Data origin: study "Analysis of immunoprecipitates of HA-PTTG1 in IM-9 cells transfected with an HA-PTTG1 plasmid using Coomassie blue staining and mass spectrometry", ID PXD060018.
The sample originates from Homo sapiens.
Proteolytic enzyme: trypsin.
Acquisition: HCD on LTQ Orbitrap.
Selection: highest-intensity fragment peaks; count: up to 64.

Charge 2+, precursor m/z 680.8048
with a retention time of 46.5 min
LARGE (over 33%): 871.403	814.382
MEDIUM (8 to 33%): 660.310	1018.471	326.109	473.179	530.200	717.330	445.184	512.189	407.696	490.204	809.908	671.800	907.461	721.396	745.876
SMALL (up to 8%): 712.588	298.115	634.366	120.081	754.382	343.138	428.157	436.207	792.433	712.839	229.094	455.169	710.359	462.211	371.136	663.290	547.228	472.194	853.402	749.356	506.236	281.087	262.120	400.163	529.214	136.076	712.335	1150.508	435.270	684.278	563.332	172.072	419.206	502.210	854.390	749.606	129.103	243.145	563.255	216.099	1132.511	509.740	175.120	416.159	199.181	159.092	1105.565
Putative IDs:
* GGGGNFGPGPGSN[-17.0265]FR | moderate, 70%
Observed mass: 1359.595 Da
Fragment assignments:
871.403 → y9
814.382 → y8
660.310 → y6
1018.471 → y10
326.109 → b5-17
473.179 → b6-17
530.200 → b7-17
717.330 → y7
407.696 → y8^2
490.204 → b6
671.800 → prec-18^2
120.081 → F immonium
343.138 → b5
436.207 → y9^2
229.094 → b4
462.211 → a6
547.228 → b7
472.194 → b6-18
853.402 → y9-18
506.236 → y4
262.120 → int(NF)
529.214 → b7-18
684.278 → b9-17
172.072 → b3
419.206 → y3
854.390 → y9-17
563.255 → y5
1132.511 → y11
509.740 → y10^2
175.120 → y1